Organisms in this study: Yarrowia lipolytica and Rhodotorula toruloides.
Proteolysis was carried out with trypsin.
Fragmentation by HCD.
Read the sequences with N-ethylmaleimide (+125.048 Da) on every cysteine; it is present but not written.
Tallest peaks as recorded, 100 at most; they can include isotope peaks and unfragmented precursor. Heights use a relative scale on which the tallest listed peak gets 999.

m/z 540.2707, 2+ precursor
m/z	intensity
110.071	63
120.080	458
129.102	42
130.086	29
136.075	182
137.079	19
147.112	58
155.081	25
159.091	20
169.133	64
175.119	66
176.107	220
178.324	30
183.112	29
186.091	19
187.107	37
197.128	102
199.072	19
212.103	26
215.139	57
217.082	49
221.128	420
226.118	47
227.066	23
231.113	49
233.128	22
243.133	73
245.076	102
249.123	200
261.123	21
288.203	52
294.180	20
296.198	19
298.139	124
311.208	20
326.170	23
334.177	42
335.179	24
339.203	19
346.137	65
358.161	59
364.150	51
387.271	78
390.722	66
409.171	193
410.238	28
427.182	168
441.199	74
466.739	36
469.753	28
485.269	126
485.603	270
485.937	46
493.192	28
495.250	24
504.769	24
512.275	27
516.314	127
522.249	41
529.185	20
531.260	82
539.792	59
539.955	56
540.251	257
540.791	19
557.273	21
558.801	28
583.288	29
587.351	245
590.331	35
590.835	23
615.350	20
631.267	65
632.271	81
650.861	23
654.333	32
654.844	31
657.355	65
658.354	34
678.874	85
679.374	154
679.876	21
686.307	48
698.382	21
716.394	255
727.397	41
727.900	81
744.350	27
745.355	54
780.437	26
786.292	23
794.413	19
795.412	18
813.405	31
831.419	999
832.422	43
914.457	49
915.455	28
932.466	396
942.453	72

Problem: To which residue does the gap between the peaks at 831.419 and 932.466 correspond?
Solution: gap=101.047; residue=threonine (T); residue mass=101.048

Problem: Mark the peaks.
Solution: y1 at 175.12, y2 at 288.20, y3 at 387.27, y4 at 516.31, y5 at 587.35, y5(2+) at 294.18, y6 at 716.39, y7 at 831.42, y8 at 932.47, y8(2+) at 466.74, b2 at 249.12, b3 at 364.15, b4 at 493.19, y6-H2O at 698.38, y7-H2O at 813.41, y8-H2O at 914.46, b2-H2O at 231.11, b3-H2O at 346.14, a2 at 221.13, internal TD-H2O at 199.07, internal TD at 217.08, internal DE-H2O at 227.07, internal DE at 245.08, immonium F at 120.08, y7 iso1 at 832.42, y8-H2O iso1 at 915.46

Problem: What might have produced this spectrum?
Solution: FTDEAEVIR
Estimated confidence: confident
Other possibilities: none close

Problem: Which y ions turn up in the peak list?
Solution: y1, y2, y3, y4, y5, y6, y7 and y8.